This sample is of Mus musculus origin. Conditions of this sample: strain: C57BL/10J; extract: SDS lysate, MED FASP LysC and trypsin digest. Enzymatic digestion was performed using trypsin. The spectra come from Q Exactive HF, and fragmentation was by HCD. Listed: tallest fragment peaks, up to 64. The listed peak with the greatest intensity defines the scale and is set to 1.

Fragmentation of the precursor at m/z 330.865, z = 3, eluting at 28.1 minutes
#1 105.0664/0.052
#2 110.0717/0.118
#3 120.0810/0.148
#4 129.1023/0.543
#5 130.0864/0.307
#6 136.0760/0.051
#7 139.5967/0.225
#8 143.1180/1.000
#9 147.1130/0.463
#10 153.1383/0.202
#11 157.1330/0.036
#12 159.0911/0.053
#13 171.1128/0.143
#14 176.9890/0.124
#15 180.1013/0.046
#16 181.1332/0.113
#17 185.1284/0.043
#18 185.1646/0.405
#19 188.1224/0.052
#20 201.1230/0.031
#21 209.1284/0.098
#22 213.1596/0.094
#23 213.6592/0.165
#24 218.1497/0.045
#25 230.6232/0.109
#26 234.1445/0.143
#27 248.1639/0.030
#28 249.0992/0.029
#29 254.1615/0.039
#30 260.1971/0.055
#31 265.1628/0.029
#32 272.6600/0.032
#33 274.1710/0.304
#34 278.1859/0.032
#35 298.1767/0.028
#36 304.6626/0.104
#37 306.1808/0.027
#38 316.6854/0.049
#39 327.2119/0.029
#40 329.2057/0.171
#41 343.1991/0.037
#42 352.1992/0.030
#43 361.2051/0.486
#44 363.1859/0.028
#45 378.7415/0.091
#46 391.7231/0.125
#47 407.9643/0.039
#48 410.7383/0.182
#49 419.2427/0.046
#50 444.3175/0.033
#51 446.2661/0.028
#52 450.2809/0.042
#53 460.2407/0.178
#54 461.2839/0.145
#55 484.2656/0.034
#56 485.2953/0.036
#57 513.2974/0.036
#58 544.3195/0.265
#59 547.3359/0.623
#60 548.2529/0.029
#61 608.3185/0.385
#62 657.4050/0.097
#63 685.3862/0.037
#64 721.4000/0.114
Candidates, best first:
1. GLVLM(ox)SRAK (near certain)
Molecular formula: C42H79N13O12S | Calculated mass: 989.5692 Da | Matched intensity: 52% | Backbone bonds with an ion: 6 of 8 | Measured neutral mass: 989.573 Da | Order not fixed by the main ion series: G1-L2, S6-R7
Interpreted peaks: 147.11 -> y(1) | 218.15 -> y(2) | 461.28 -> y(4) | 608.32 -> y(5) | 304.66 -> y(5)^2+ | 721.40 -> y(6) | 361.21 -> y(6)^2+ | 410.74 -> y(7)^2+ | 171.11 -> b(2) | 129.10 -> y(1)-H2O | 130.09 -> y(1)-NH3 | 201.12 -> y(2)-NH3 | 544.32 -> y(5)-CH4SO | 657.41 -> y(6)-CH4SO | 329.21 -> y(6)-CH4SO^2+ | 352.20 -> y(6)-H2O^2+ | 378.74 -> y(7)-CH4SO^2+ | 143.12 -> a(2)